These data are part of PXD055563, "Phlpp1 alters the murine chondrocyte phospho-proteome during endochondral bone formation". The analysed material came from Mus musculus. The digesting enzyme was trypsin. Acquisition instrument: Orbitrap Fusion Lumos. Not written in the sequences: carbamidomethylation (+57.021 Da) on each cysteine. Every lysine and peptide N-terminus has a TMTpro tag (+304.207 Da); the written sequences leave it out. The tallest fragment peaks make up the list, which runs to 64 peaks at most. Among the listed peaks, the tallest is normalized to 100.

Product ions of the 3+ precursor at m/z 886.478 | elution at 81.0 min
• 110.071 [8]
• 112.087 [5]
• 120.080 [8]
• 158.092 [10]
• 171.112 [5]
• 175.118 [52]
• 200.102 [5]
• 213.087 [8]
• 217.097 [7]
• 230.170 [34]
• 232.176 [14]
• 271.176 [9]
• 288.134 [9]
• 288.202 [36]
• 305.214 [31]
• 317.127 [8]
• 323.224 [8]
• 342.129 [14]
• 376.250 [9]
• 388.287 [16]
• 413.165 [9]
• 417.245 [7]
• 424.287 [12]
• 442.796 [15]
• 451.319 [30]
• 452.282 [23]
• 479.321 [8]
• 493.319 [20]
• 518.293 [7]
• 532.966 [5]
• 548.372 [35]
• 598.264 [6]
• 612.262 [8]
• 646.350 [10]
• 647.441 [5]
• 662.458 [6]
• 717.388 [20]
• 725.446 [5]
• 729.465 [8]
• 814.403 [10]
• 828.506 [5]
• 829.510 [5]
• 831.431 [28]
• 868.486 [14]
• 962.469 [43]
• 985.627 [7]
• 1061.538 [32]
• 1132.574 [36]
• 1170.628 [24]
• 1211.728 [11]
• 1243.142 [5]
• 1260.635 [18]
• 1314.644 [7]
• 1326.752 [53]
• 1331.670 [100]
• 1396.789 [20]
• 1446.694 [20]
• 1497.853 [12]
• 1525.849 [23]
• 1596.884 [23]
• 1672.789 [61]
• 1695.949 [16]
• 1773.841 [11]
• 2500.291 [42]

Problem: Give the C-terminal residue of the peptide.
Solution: Arginine, symbol R.

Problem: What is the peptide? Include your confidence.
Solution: FKTPEDAQAVMNAQTEIR
Confidence: very strong, 99%

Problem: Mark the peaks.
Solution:
112.087,imm(R-NH3)
120.080,imm(F)
158.092,y(1)-NH3
171.112,AV internal
175.118,y(1)
200.102,AQ internal
271.176,y(2)-NH3
288.202,y(2)
305.214,intact tag
317.127,MNA internal
342.129,PED internal
413.165,PEDA internal
417.245,y(3)
424.287,a(1)
442.796,b(2)^2+
452.282,b(1)
493.319,b(3)^2+
518.293,y(4)
612.262,PEDAQA internal
646.350,y(5)
717.388,y(6)
814.403,y(7)-NH3
831.431,y(7)
962.469,y(8)
985.627,b(3)
1061.538,y(9)
1132.574,y(10)
1211.728,b(5)
1260.635,y(11)
1314.644,y(12)-NH3
1326.752,b(6)
1331.670,y(12)
1446.694,y(13)
1497.853,a(8)
1525.849,b(8)
1596.884,b(9)
1672.789,y(15)
1695.949,b(10)
1773.841,y(16)